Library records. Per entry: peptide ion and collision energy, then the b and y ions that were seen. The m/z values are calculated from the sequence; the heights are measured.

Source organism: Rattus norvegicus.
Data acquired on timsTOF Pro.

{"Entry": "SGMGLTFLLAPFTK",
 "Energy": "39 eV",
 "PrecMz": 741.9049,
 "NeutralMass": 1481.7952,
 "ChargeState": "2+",
 "ions": [[248.160,497,"y2"],[333.123,473,"b4"],[446.207,297,"b5"],[492.282,1000,"y4"],[547.254,236,"b6"],[563.319,552,"y5"],[676.403,352,"y6"],[694.323,376,"b7"],[789.487,515,"y7"],[807.407,249,"b8"],[920.491,333,"b9"],[936.555,406,"y8"],[991.528,67,"b10"],[1037.603,339,"y9"],[1150.687,388,"y10"],[1207.708,255,"y11"]]}

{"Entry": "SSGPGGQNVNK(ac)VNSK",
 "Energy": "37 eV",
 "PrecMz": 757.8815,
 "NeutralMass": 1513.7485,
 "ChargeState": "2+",
 "ions": [[234.145,432,"y2"],[348.188,561,"y3"],[386.167,135,"b5"],[443.188,446,"b6"],[447.256,703,"y4"],[571.247,385,"b7"],[617.362,662,"y5"],[685.290,507,"b8"],[731.405,1000,"y6"],[784.358,419,"b9"],[830.473,257,"y7"],[898.401,135,"b10"],[944.516,412,"y8"],[1068.507,372,"b11"],[1072.575,304,"y9"],[1129.596,182,"y10"],[1167.575,128,"b12"],[1186.617,162,"y11"],[1281.618,311,"b13"]]}

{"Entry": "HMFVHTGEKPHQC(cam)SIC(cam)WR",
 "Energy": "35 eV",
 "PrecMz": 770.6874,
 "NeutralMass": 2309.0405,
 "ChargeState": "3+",
 "ions": [[269.107,659,"b2"],[416.175,593,"b3"],[515.244,242,"b4"],[622.277,1000,"y9^2"],[750.845,857,"y11^2"],[753.350,571,"b6"],[898.409,692,"y14^2"],[939.414,428,"b8"],[947.944,341,"y15^2"],[1021.478,835,"y16^2"],[1067.509,615,"b9"],[1243.546,99,"y9"]]}

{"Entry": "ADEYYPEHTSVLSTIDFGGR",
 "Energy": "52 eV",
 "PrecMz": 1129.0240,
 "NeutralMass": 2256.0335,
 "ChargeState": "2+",
 "ions": [[436.230,483,"y4"],[479.177,281,"b4"],[1106.443,101,"b9"],[1151.605,259,"y11"],[1292.543,1000,"b11"]]}

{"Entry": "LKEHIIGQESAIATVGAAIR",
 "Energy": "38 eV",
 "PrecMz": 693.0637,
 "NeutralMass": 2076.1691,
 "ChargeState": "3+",
 "ions": [[379.730,636,"y8^2"],[460.272,74,"b8^2"],[487.299,678,"y5"],[524.793,967,"b9^2"],[568.309,827,"b10^2"],[586.367,917,"y6"],[603.828,868,"b11^2"],[621.372,314,"b5"],[660.370,827,"b12^2"],[687.415,983,"y7"],[734.456,545,"b6"],[758.452,1000,"y8"],[791.477,314,"b7"],[795.946,834,"b15^2"],[824.457,843,"b16^2"],[871.536,744,"y9"],[895.494,421,"b18^2"],[919.536,430,"b8"],[942.573,174,"y10"],[982.550,587,"y19^2"],[1048.579,397,"b9"],[1206.648,264,"b11"],[1319.732,331,"b12"],[1390.769,248,"b13"]]}

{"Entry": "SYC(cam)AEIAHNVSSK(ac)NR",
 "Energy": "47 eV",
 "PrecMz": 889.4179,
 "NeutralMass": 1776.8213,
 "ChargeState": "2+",
 "ions": [[411.133,269,"b3"],[482.170,500,"b4"],[546.299,394,"y4"],[611.213,461,"b5"],[633.331,668,"y5"],[724.297,255,"b6"],[732.400,1000,"y6"],[795.334,221,"b7"],[846.443,418,"y7"],[932.393,361,"b8"],[983.502,293,"y8"],[1046.436,269,"b9"],[1054.539,361,"y9"],[1145.504,139,"b10"],[1167.623,289,"y10"],[1603.717,120,"b14"]]}

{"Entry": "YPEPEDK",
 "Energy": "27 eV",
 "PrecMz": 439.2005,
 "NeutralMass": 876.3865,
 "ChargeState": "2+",
 "ions": [[262.140,736,"y2"],[488.235,858,"y4"],[617.278,651,"y5"],[714.330,1000,"y6"],[731.288,368,"b6"]]}

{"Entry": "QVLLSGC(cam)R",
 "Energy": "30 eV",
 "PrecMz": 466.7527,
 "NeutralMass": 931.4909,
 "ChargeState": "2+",
 "ions": [[228.134,756,"b2"],[341.218,655,"b3"],[392.171,462,"y3"],[479.203,1000,"y4"],[592.287,714,"y5"],[598.356,462,"b6"],[705.371,336,"y6"],[758.387,529,"b7"],[804.440,252,"y7"]]}

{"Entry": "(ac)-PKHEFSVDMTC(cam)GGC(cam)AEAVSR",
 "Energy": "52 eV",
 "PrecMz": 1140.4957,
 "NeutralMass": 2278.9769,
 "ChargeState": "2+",
 "ions": [[268.166,771,"b2"],[405.224,933,"b3"],[432.257,865,"y4"],[534.267,729,"b4"],[681.336,554,"b5"],[768.367,986,"b6"],[867.436,878,"b7"],[906.410,1000,"y9"],[982.463,648,"b8"],[1066.440,676,"y10"],[1214.551,446,"b10"],[1512.624,703,"y14"]]}